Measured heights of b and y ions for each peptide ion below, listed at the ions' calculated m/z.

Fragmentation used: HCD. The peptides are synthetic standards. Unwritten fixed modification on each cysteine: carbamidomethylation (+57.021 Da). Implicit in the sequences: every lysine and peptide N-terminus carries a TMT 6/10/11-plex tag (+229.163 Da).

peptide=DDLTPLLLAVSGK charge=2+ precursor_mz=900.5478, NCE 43
460.224 ... 100.0 (b2);
573.308 ... 32.0 (b3);
674.356 ... 32.0 (b4);
520.329 ... 29.0 (y3);
345.197 ... 19.0 (b1);
433.297 ... 16.0 (y2);
884.493 ... 16.0 (b6);
690.435 ... 15.0 (y5);
619.398 ... 13.0 (y4);
376.276 ... 11.0 (y1);
803.519 ... 10.0 (y6);
997.577 ... 10.0 (b7);
1126.740 ... 9.0 (y9);
916.603 ... 5.0 (y7);
771.409 ... 4.0 (b5);
1110.661 ... 4.0 (b8);
1181.698 ... 3.0 (b9);
1029.687 ... 1.0 (y8)

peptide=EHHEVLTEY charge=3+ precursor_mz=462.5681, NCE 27
431.224 ... 100.0 (b5^2+);
381.690 ... 75.5 (b4^2+);
182.081 ... 60.2 (y1);
487.766 ... 39.8 (b6^2+);
602.812 ... 21.4 (b8^2+);
538.290 ... 12.2 (b7^2+);
496.272 ... 11.2 (b2);
762.373 ... 10.2 (b4);
317.169 ... 9.2 (b3^2+);
633.331 ... 8.2 (b3);
861.442 ... 7.1 (b5);
359.213 ... 3.1 (b1);
974.526 ... 2.0 (b6)

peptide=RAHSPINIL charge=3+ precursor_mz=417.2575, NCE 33
503.293 ... 100.0 (b7^2+);
446.272 ... 24.0 (b6^2+);
341.203 ... 11.0 (b4^2+);
132.102 ... 10.0 (y1);
389.730 ... 5.0 (b5^2+);
559.835 ... 3.0 (b8^2+);
245.186 ... 2.0 (y2);
297.687 ... 2.0 (b3^2+);
681.399 ... 1.0 (b4);
1005.579 ... 1.0 (b7)

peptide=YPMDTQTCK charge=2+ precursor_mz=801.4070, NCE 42
393.234 ... 100.0 (b1);
376.276 ... 60.0 (y1);
637.354 ... 40.0 (y3);
536.306 ... 38.0 (y2);
736.354 ... 35.0 (b4);
866.460 ... 29.0 (y5);
1209.581 ... 26.0 (y8);
765.413 ... 11.0 (y4);
490.286 ... 10.0 (b2);
981.487 ... 9.0 (y6);
621.327 ... 5.0 (b3);
837.401 ... 5.0 (b5);
965.460 ... 5.0 (b6);
1112.528 ... 4.0 (y7)

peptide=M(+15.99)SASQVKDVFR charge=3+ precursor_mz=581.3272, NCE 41
421.256 ... 100.0 (y3);
175.119 ... 75.4 (y1);
639.872 ... 61.5 (y9^2+);
683.388 ... 49.2 (y10^2+);
536.283 ... 12.3 (y4);
322.187 ... 10.8 (y2);
560.837 ... 10.8 (y7^2+);
604.353 ... 10.8 (y8^2+);
661.363 ... 10.8 (b8^2+);
893.541 ... 7.7 (y5);
1207.700 ... 7.7 (y8);
464.238 ... 6.2 (b2);
710.897 ... 6.2 (b9^2+);
377.206 ... 4.6 (b1);
496.808 ... 4.6 (y6^2+);
535.275 ... 4.6 (b3);
992.609 ... 4.6 (y6);
447.274 ... 3.1 (y5^2+);
603.849 ... 3.1 (b7^2+);
750.365 ... 3.1 (b5);
784.431 ... 3.1 (b10^2+);
622.307 ... 1.5 (b4);
1321.719 ... 1.5 (b8)

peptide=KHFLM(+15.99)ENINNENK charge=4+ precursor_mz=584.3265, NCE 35
490.319 ... 100.0 (y2);
687.884 ... 100.0 (b7^2+);
376.276 ... 91.7 (y1);
492.823 ... 58.3 (b4^2+);
436.281 ... 41.7 (b3^2+);
619.361 ... 41.7 (y3);
630.862 ... 41.7 (b6^2+);
458.925 ... 33.3 (b7^3+);
566.341 ... 33.3 (b5^2+);
744.426 ... 33.3 (b8^2+);
362.747 ... 25.0 (b2^2+);
420.911 ... 25.0 (b6^3+);
733.404 ... 25.0 (y4);
847.447 ... 25.0 (y5);
496.620 ... 16.7 (b8^3+);
801.447 ... 16.7 (b9^2+);
377.896 ... 8.3 (b5^3+);
534.634 ... 8.3 (b9^3+)

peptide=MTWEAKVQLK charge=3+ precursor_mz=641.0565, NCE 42
376.276 ... 100.0 (y1);
361.211 ... 69.0 (b1);
489.360 ... 54.0 (y2);
617.418 ... 53.0 (y3);
462.258 ... 51.0 (b2);
716.487 ... 41.0 (y4);
777.380 ... 40.0 (b4);
603.341 ... 39.0 (b6^2+);
572.895 ... 35.0 (y6^2+);
716.905 ... 26.0 (b8^2+);
648.338 ... 21.0 (b3);
652.875 ... 21.0 (b7^2+);
848.417 ... 21.0 (b5);
730.456 ... 15.0 (y8^2+);
537.376 ... 14.0 (y5^2+);
637.416 ... 14.0 (y7^2+);
780.979 ... 12.0 (y9^2+);
773.447 ... 7.0 (b9^2+);
1144.782 ... 4.0 (y6);
1205.675 ... 3.0 (b6)

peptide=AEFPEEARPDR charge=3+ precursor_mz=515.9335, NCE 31
307.672 ... 100.0 (y5^2+);
686.341 ... 97.0 (b10^2+);
577.318 ... 56.0 (b3);
175.119 ... 53.0 (y1);
372.193 ... 35.0 (y6^2+);
932.456 ... 30.0 (b6);
430.250 ... 26.0 (b2);
803.414 ... 21.0 (b5);
558.775 ... 20.0 (y9^2+);
387.199 ... 18.0 (y3);
580.301 ... 12.0 (b8^2+);
485.241 ... 7.0 (y8^2+);
623.297 ... 7.0 (y10^2+);
301.207 ... 3.0 (b1);
272.154 ... 1.0 (y4^2+);
614.337 ... 1.0 (y5);
628.827 ... 1.0 (b9^2+);
674.371 ... 1.0 (b4);
969.475 ... 1.0 (y8)

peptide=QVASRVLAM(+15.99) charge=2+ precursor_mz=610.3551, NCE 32
527.832 ... 100.0 (b8^2+);
528.334 ... 57.0 (b3);
358.229 ... 52.0 (b1);
492.314 ... 42.0 (b7^2+);
457.297 ... 38.0 (b2);
386.237 ... 36.0 (b5^2+);
166.053 ... 31.0 (y1);
862.482 ... 30.0 (y8);
237.090 ... 24.0 (y2);
763.413 ... 18.0 (y7);
435.772 ... 12.0 (b6^2+);
615.366 ... 8.0 (b4);
983.620 ... 8.0 (b7);
1054.657 ... 7.0 (b8);
692.376 ... 5.0 (y6);
771.467 ... 5.0 (b5);
350.174 ... 4.0 (y3);
870.536 ... 4.0 (b6);
449.243 ... 2.0 (y4)

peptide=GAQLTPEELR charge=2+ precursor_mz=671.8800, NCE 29
288.203 ... 100.0 (y2);
1055.557 ... 76.0 (b8);
700.419 ... 70.0 (b5);
175.119 ... 33.0 (y1);
417.246 ... 27.0 (y3);
926.514 ... 25.0 (b7);
643.341 ... 21.0 (y5);
599.371 ... 20.0 (b4);
1168.641 ... 20.0 (b9);
486.287 ... 19.0 (b3);
1056.568 ... 17.0 (y9);
744.389 ... 13.0 (y6);
358.229 ... 12.0 (b2);
985.531 ... 11.0 (y8);
857.473 ... 10.0 (y7);
287.192 ... 8.0 (b1)

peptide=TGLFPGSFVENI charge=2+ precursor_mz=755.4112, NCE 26
648.392 ... 100.0 (b4);
1036.567 ... 50.0 (b8);
1135.635 ... 39.0 (b9);
1264.677 ... 36.0 (b10);
889.498 ... 27.0 (b7);
862.430 ... 26.0 (y8);
246.145 ... 24.0 (y2);
501.323 ... 15.0 (b3);
375.187 ... 9.0 (y3);
802.466 ... 6.0 (b6);
474.256 ... 3.0 (y4);
132.102 ... 2.0 (y1);
1009.499 ... 2.0 (y9)

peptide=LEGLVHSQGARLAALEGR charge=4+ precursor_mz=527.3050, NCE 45
529.318 ... 100.0 (b3);
642.402 ... 69.0 (b4);
232.140 ... 42.0 (y2);
614.841 ... 37.0 (y12^2+);
472.297 ... 35.0 (b2);
741.471 ... 24.0 (b5);
175.119 ... 20.0 (y1);
343.254 ... 20.0 (b1);
616.341 ... 18.0 (y6);
729.425 ... 15.0 (y7);
683.371 ... 14.0 (y13^2+);
545.304 ... 13.0 (y5);
571.325 ... 9.0 (y11^2+);
474.267 ... 8.0 (y4);
361.183 ... 7.0 (y3);
507.296 ... 6.0 (y10^2+);
439.768 ... 3.0 (b6^2+);
575.825 ... 3.0 (b9^2+);
732.905 ... 3.0 (y14^2+);
455.916 ... 2.0 (y13^3+);
547.314 ... 2.0 (b8^2+);
781.454 ... 2.0 (b13^2+);
817.958 ... 2.0 (y16^2+);
878.530 ... 2.0 (b6);
381.219 ... 1.0 (y11^3+);
478.785 ... 1.0 (y9^2+);
611.343 ... 1.0 (b10^2+)

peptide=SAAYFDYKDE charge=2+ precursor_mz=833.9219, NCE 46
388.239 ... 100.0 (b2);
317.202 ... 91.0 (b1);
459.276 ... 87.0 (b3);
622.340 ... 24.0 (b4);
884.435 ... 18.0 (b6);
783.409 ... 8.0 (y4);
620.345 ... 7.0 (y3);
769.408 ... 5.0 (b5);
898.436 ... 2.0 (y5)